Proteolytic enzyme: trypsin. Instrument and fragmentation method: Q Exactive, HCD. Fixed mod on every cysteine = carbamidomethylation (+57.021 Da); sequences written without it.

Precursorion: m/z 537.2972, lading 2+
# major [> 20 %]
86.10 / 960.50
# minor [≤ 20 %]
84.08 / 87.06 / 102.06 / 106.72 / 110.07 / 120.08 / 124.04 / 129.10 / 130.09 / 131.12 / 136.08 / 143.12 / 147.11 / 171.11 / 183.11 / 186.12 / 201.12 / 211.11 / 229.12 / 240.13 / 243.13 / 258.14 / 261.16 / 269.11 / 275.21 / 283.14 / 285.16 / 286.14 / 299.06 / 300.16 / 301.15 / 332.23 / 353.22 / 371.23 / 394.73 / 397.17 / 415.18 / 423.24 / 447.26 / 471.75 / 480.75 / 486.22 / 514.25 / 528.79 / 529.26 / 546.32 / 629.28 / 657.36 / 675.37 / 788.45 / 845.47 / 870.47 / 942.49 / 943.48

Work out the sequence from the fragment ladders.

The neutral mass is 1072.580 Da for the 2+ precursor at m/z 537.2972.

y-ion ladder, read starting at the C-terminus, from H2O plus a proton (19.018):
y1 147.11: +128.09 = K
y2 275.21: +128.10 = K
y3 332.23: +57.02 = G
y4 447.26: +115.03 = D
y5 546.32: +99.06 = V
y6 675.37: +129.05 = E
y7 788.45: +113.08 = L/I
y8 845.47: +57.02 = G
y9 960.50: +115.03 = tentatively D
Delta mass, final y ion to intact peptide (MH+): 113.09 = L/I

Series: b; read from: N-terminus; start: a proton (1.007):
b2 229.12: +228.11 = a mass that would fit D + L/I, or E + V, or M + P
b3 286.14: +57.02 = G

Reading, N- to C-terminus: L[115.03 Da]GLEVDGKK (unresolved stretches are given as masses). Mass does not tell L from I, so L stands for either.

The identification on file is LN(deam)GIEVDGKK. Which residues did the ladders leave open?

N(deam) weighs 115.027, for the gap of 115.03.
Peptide mass: 1072.576 Da (calculated).

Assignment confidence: near certain, 99%
Fragment assignments: 147.11 is y1 | 275.21 is y2 | 332.23 is y3 | 447.26 is y4 | 546.32 is y5 | 675.37 is y6 | 788.45 is y7 | 394.73 is y7^2+ | 845.47 is y8 | 423.24 is y8^2+ | 960.50 is y9 | 480.75 is y9^2+ | 229.12 is b2 | 286.14 is b3 | 129.10 is y1-H2O | 130.09 is y1-NH3 | 657.36 is y6-H2O | 942.49 is y9-H2O | 943.48 is y9-NH3 | 471.75 is y9-H2O^2+ | 211.11 is b2-H2O | 269.11 is b3-NH3 | 201.12 is a2 | 258.14 is a3 | 143.12 is GI-CO internal | 171.11 is GI internal | 186.12 is GK internal | 243.13 is IE internal | 300.16 is GIE internal | 301.15 is DGK internal | 415.18 is N(deam)GIE internal | 84.08 is immonium K-NH3 | 86.10 is immonium L/I | 102.06 is immonium E